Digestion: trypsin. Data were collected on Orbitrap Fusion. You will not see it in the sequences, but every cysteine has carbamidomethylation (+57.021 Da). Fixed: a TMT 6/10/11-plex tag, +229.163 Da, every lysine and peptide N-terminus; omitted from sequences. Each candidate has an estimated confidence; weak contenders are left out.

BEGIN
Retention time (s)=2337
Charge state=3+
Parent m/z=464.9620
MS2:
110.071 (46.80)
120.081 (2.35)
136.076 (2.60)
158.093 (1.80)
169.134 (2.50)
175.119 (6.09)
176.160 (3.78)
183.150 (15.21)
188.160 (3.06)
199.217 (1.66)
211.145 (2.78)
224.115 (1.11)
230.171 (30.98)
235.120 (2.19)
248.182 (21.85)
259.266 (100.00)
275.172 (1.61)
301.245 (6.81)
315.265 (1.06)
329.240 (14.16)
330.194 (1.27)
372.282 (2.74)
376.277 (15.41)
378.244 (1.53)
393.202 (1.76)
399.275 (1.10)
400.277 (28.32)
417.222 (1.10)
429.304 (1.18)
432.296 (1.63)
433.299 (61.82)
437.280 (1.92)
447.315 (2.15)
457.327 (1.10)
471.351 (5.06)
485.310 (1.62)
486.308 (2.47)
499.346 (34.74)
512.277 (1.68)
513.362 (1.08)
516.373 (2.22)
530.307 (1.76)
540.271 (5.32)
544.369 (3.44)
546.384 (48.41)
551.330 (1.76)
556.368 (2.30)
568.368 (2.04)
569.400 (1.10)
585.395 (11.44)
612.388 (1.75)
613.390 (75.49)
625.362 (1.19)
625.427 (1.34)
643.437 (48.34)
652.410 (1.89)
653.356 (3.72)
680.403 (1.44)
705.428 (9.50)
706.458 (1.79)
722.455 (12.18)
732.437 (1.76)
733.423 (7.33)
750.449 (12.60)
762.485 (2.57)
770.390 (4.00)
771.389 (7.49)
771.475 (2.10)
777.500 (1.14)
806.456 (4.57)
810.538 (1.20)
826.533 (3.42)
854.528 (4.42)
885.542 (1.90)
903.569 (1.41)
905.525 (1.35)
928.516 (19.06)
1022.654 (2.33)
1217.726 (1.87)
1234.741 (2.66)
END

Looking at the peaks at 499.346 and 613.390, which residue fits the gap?
Peak-to-peak difference 114.044; matches asparagine (N), residue mass 114.043.

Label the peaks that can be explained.
110.071 imm. H; 183.150 int PL-CO; 211.145 int PL; 230.171 intact tag; 235.120 int HP; 301.245 a1; 329.240 b1; 372.282 a2; 376.277 y1; 400.277 b2; 433.299 y2; 471.351 a3; 499.346 b3; 546.384 y3; 585.395 a4; 613.390 b4; 625.427 y4-H2O; 643.437 y4; 722.455 a5; 732.437 b5-H2O; 733.423 b5-NH3; 750.449 b5

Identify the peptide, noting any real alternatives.
1) VAVNHPLGK (99%)

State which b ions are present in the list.
b1, b2, b3, b4 and b5.

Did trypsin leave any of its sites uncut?
Zero missed sites.

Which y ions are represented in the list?
y1, y2, y3 and y4.

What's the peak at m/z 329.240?
The ion observed at m/z 329.240 is b1. It represents the first residue (V), charge 1+.